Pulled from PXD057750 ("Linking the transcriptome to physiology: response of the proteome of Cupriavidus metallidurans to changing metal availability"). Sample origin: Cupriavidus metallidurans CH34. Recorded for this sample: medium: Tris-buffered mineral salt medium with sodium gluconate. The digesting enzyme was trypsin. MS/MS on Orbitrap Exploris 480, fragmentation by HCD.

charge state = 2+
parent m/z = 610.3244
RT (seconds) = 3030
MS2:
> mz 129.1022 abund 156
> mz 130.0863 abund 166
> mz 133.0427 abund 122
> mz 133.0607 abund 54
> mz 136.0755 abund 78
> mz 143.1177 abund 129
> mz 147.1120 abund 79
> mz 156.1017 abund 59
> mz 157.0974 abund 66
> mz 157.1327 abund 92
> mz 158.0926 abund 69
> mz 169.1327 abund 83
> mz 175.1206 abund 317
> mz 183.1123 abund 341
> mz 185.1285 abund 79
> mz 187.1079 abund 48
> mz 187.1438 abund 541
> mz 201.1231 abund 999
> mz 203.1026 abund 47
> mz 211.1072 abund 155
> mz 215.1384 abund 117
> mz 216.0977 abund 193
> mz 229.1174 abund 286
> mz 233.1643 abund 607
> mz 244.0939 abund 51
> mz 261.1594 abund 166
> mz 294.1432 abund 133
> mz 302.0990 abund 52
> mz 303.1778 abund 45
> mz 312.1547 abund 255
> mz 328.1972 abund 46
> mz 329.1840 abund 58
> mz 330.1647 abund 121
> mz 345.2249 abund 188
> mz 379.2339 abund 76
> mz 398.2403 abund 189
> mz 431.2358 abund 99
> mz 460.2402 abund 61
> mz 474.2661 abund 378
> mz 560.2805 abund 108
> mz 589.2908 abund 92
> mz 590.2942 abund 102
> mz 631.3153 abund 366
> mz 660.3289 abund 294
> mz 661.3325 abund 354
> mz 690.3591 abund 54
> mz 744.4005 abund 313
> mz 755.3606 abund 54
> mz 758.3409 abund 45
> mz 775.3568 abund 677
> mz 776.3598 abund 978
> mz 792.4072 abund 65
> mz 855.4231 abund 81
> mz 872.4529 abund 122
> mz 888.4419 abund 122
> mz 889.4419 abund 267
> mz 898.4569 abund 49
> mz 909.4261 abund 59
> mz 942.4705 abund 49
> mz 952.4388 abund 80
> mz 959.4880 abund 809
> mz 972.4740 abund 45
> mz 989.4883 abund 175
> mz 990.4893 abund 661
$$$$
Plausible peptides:
1. FISQLAEQGAR | secure
PTMs: none
Elemental formula: C53H86N16O17
Precursor mass error: -1.2 ppm
Explained intensity: 25%
Protein match: Extra-cytoplasmic solute receptor, uncharacterized protein UPF0065 (bug, Q1LF70)
Protein positions: 278-288
Neutral mass: 1218.634 Da
Marked peaks:
- y1-NH3, 158.0926
- y1, 175.1206
- a2, 233.1643
- b2, 261.1594
- y3, 303.1778
- internal ISQ, 329.1840
- y4, 431.2358
- y5, 560.2805
- y6, 631.3153
- y7, 744.4005
- y8-NH3, 855.4231
- y8, 872.4529
- y9-NH3, 942.4705
- y9, 959.4880